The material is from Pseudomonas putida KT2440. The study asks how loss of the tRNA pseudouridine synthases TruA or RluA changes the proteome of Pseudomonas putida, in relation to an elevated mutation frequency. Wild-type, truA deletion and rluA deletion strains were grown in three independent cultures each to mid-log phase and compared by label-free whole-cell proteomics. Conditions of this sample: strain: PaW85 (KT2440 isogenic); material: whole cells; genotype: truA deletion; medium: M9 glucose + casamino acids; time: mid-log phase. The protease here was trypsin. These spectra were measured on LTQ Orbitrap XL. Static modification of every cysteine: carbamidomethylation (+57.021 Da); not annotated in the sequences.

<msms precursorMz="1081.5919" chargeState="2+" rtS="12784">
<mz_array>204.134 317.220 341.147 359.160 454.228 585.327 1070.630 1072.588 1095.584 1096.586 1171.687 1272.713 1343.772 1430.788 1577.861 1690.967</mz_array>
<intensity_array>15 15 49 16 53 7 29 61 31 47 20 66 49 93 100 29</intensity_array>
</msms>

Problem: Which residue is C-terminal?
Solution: Lysine, i.e. K.

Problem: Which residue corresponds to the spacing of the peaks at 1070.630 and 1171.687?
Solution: The gap is 101.057, which matches threonine (T), residue mass 101.048.

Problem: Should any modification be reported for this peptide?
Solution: Nope.

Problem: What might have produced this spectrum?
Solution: EQTLLFSATTGGAALRDIIGK [99%]

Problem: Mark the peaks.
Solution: y2 = 204.134; y3 = 317.220; y11 = 1070.630; y12 = 1171.687; y13 = 1272.713; y14 = 1343.772; y15 = 1430.788; y16 = 1577.861; y17 = 1690.967; b3 = 359.160; b5 = 585.327; b3-H2O = 341.147; b4-H2O = 454.228; parent-H2O(2+) = 1072.588

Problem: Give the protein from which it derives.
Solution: ATP-dependent DEAD-box RNA helicase require for 50S ribosomal subunit biogenesis (srmB, Q88ED3), residues 177 to 197.

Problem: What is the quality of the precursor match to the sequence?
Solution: Since the calculated m/z is 1081.5944, the error works out to -2.3 ppm.

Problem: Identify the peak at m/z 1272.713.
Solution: Peak at m/z 1272.713, assigned y13: the last 13 residues (TTGGAALRDIIGK), charge 1+.